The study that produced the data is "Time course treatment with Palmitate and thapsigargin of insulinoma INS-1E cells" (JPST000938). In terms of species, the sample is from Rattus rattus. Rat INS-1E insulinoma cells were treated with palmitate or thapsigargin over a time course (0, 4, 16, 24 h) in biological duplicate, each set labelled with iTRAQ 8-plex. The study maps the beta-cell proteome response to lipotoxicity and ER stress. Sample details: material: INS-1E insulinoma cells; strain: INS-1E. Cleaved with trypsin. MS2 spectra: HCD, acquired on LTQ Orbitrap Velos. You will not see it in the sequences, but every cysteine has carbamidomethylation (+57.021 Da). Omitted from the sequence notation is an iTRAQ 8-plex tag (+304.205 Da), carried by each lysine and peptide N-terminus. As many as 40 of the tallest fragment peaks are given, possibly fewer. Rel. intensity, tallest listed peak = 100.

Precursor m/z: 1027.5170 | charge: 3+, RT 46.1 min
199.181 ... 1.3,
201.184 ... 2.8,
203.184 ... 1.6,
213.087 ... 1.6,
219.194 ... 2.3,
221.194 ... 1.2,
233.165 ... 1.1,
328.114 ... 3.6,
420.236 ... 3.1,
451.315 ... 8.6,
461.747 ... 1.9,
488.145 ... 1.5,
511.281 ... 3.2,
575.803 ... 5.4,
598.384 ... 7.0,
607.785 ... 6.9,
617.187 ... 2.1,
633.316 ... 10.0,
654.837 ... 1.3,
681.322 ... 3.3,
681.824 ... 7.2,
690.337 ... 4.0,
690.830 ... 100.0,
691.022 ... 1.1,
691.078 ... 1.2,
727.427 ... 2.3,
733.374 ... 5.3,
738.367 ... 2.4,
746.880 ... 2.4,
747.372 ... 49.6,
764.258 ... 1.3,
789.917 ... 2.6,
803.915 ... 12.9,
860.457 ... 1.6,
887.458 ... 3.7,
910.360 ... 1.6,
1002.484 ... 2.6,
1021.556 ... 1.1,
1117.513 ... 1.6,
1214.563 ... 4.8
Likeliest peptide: DRTSGTVEDDLIIFPDDCEFK
Confidence: 0.99
Mods: only the fixed ones
Precursor mass error: +0.7 ppm
Explained intensity: 89%
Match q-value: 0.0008
Measured neutral mass: 3079.529 Da
Peak labels: 213.087 internal PD, 328.114 internal PDD, 420.236 b1+, 451.315 y1+, 461.747 b6++, 488.145 internal PDDC, 511.281 b7++, 575.803 b8++, 598.384 y2+, 607.785 y7++, 617.187 internal PDDCE, 633.316 b9++, 681.322 y8++, 681.824 b10-H2O++, 690.830 b10++, 727.427 y3+, 738.367 b11-H2O++, 747.372 b11++, 764.258 internal PDDCEF, 803.915 b12++, 860.457 b13++, 887.458 y4+, 1002.484 y5+, 1021.556 b7+, 1117.513 y6+, 1214.563 y7+